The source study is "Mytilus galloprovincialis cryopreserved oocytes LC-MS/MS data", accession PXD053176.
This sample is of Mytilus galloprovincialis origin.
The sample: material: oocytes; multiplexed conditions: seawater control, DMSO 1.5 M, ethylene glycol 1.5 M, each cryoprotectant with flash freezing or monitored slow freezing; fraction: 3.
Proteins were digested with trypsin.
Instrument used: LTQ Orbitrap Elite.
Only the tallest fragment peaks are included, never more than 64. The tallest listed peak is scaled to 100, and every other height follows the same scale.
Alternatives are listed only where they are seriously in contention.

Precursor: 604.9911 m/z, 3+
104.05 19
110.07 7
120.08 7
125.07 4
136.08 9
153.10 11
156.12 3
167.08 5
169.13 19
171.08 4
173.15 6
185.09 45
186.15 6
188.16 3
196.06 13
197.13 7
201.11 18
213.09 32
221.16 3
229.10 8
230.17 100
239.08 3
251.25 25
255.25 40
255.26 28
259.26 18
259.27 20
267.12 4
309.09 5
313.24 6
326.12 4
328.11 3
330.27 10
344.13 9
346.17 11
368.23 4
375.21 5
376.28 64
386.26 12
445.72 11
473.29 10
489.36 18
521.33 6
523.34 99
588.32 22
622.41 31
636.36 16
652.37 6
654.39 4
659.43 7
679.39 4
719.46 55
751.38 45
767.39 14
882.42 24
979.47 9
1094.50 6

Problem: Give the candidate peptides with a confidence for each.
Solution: DPMYK(+229.16)DDPVFK(+229.16)
Confidence: secure, 99%
Competing matches: nothing close

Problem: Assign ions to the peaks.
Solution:
imm. M	104.05
imm. F	120.08
imm. Y	136.08
a2	185.09
b2	213.09
whole tag	230.17
b3-H2O	326.12
internal DDP	328.11
b3	344.13
y1	376.28
y2	523.34
internal K(+229.16)DD	588.32
y3	622.41
internal YK(+229.16)D	636.36
internal MYK(+229.16)	652.37
y4	719.46
internal YK(+229.16)DD	751.38
internal MYK(+229.16)D	767.39
b6	979.47
b7	1094.50

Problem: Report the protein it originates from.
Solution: ATP synthase F(0) complex subunit e, mitochondrial (MGAL_10B020123, A0A8B6H2X2), residues 84 to 94.

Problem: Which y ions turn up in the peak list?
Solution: y1, y2, y3 and y4.

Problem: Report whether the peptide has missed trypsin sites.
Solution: 1 altogether: after K5.